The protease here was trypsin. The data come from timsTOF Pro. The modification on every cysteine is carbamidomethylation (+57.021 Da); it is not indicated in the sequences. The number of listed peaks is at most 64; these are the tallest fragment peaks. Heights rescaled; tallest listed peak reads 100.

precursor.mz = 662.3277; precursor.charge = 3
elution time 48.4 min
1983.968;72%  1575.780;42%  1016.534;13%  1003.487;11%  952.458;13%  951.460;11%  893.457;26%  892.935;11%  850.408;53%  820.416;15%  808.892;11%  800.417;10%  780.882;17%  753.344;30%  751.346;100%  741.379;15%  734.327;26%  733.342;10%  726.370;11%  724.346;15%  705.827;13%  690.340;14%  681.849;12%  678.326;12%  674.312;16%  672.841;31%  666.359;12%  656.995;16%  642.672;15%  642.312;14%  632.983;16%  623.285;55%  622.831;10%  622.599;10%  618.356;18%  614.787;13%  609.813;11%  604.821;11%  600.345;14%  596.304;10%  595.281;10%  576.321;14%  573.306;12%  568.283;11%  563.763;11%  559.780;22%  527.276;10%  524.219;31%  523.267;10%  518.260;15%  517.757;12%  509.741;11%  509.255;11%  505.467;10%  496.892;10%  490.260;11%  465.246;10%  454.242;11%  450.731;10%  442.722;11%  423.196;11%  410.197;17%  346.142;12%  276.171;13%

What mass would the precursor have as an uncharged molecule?
1983.961 Da, the result of (m/z minus 1.00728) times 3.

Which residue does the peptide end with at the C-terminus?
Lysine (K)

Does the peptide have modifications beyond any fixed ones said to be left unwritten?
No modification to report.

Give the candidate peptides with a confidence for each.
1) AEFKVDKDTTVQVDMMK	99%

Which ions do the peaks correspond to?
346.142 [int(VDM)]; 490.260 [int(FKVD)]; 509.255 [b9-NH3 2+]; 517.757 [b9 2+]; 518.260 [b9 2+ isotope]; 524.219 [y4]; 559.780 [b10-NH3 2+]; 568.283 [b10 2+]; 623.285 [y5]; 672.841 [b12-H2O 2+]; 681.849 [b12 2+]; 690.340 [b6]; 705.827 [y12 2+]; 733.342 [y6-H2O]; 734.327 [y6-NH3]; 751.346 [y6]; 800.417 [b7-H2O]; 850.408 [y7]; 892.935 [y15 2+]; 951.460 [y8]; 952.458 [y8 isotope]

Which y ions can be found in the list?
y4, y5, y6, y7, y8, y12 and y15.

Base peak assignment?
m/z 751.346 is due to y6, that is, the last 6 residues (QVDMMK), charge 1+.

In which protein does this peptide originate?
Serpin domain-containing protein (A0A8C2AMV3, Cyprinus carpio), residues 243 to 259; number of other genes with the same peptide: 2.